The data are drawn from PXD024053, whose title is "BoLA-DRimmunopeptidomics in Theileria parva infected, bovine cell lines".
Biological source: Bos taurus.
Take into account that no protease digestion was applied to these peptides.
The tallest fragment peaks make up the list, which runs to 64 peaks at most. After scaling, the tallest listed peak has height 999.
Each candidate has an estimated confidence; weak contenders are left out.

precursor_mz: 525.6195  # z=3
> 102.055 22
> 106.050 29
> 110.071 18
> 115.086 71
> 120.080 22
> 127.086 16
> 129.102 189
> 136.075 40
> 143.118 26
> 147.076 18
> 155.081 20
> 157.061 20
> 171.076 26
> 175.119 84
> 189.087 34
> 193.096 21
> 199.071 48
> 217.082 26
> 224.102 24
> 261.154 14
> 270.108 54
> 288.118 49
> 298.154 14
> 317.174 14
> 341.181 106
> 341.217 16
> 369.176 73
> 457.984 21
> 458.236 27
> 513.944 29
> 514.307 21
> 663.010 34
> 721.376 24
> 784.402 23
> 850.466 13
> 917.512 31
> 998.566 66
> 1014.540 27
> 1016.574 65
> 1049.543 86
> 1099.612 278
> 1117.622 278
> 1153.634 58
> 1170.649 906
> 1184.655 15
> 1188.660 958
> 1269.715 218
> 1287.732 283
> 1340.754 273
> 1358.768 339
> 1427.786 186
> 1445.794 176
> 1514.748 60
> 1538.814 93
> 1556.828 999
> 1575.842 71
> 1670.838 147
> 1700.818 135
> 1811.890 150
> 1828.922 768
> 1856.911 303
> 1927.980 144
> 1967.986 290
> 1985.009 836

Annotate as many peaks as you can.
y1 +R (175.119) | y7 (917.512) | y8 +V (1016.574) | y9 +T (1117.622) | y10 +A (1188.660) | y11 +V (1287.732) | y12 +A (1358.768) | y13 +S (1445.794) | b2 +ES (217.082) | b3 +A (288.118) | y8-18 (998.566) | y9-18 (1099.612) | y10-18 (1170.649) | y11-18 (1269.715) | y12-18 (1340.754) | y13-18 (1427.786) | b2-18 (199.071) | b3-18 (270.108) | b4-18 (369.176) | a1 (102.055) | a2 (189.087)

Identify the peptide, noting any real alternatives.
#1 ESAVATVMALRRDR - confident